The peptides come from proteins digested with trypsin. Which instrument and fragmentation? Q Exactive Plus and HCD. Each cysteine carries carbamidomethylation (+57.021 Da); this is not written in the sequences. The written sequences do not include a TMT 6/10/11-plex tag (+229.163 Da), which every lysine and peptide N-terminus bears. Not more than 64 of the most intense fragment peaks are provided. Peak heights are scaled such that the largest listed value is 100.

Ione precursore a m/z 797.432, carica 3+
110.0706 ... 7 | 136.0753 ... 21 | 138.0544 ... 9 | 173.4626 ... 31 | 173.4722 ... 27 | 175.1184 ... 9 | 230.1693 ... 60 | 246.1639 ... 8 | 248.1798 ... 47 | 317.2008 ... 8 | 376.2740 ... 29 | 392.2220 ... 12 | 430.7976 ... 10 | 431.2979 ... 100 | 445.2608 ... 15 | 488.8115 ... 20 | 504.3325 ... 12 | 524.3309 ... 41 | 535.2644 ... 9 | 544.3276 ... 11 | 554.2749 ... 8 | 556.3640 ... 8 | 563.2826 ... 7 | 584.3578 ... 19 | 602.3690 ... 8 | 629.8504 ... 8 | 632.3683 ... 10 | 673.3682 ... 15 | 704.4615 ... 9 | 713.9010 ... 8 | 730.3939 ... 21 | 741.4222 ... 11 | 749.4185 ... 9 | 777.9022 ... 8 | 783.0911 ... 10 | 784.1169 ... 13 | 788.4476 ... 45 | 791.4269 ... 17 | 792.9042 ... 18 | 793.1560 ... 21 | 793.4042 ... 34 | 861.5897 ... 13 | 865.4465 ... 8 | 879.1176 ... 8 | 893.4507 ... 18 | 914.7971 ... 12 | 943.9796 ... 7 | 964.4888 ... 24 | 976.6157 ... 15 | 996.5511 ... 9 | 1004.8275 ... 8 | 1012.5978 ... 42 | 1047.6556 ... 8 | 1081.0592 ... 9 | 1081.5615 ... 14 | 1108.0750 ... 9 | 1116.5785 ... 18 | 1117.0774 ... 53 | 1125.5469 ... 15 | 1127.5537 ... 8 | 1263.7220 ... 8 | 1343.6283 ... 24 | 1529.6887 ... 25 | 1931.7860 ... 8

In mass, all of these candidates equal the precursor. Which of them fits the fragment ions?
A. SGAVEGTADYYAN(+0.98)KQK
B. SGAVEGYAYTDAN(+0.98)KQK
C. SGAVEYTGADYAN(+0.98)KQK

B, sequence SGAVEGYAYTDAN(+0.98)KQK.

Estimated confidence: 99%
Assigned peaks:
m/z 431.2979: y3++
m/z 230.1693: intact tag
m/z 524.3309: y5++
m/z 376.2740: y1
m/z 1529.6887: b13
m/z 964.4888: b8
m/z 1343.6283: b11
m/z 136.0753: imm. Y
m/z 730.3939: b6
m/z 488.8115: y4++
m/z 893.4507: b7
m/z 791.4269: prec-H2O+++
m/z 673.3682: b5
m/z 976.6157: y4
m/z 445.2608: b3
m/z 861.5897: y3
m/z 504.3325: y2
m/z 544.3276: b4
m/z 632.3683: y7++
m/z 749.4185: y9++
m/z 317.2008: b1
m/z 1047.6556: y5
m/z 1127.5537: b9
m/z 1263.7220: y7
m/z 713.9010: y8++
m/z 943.9796: b14++